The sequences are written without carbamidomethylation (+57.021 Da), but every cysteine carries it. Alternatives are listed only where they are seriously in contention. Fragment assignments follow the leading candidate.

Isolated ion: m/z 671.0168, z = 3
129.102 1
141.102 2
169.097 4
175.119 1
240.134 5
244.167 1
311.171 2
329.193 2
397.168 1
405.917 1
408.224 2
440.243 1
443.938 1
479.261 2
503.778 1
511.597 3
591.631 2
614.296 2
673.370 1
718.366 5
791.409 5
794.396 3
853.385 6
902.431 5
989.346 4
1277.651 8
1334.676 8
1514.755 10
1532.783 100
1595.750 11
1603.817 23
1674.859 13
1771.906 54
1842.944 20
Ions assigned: y1 175.119 | y9^2 503.778 | y12 1277.651 | y13 1334.676 | y14^2 718.366 | y15 1532.783 | y16 1603.817 | y17 1674.859 | y18 1771.906 | y19 1842.944 | b2 169.097 | b3 240.134 | b5 408.224 | b6 479.261 | y7-17 791.409 | a2 141.102 | internal APAA 311.171
Top candidate: APAPAAPTGPSSPTPGPRPER - 0.99
PTMs: none; Theoretical neutral mass: 2010.0283 Da; Intensity explained: 82%; Bond coverage: 10 of 20; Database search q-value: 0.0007; From protein: dihydrolipoyllysine-residue succinyltransferase (CHLRE_07g343700v5, A8ITS8); Protein positions: 202-222; Species: Chlamydomonas reinhardtii; Neutral mass: 2010.029 Da

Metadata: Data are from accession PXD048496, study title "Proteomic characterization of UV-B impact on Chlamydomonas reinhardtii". Species of origin: Chlamydomonas reinhardtii. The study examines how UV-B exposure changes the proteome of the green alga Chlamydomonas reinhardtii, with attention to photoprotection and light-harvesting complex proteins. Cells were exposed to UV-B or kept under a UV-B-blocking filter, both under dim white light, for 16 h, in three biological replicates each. Sample conditions: material: cells, membrane-enriched pellet; treatment: control (UV-B blocked); time: 16 h; medium: High Salt Medium. Digested with trypsin. These spectra were measured on Q Exactive HF.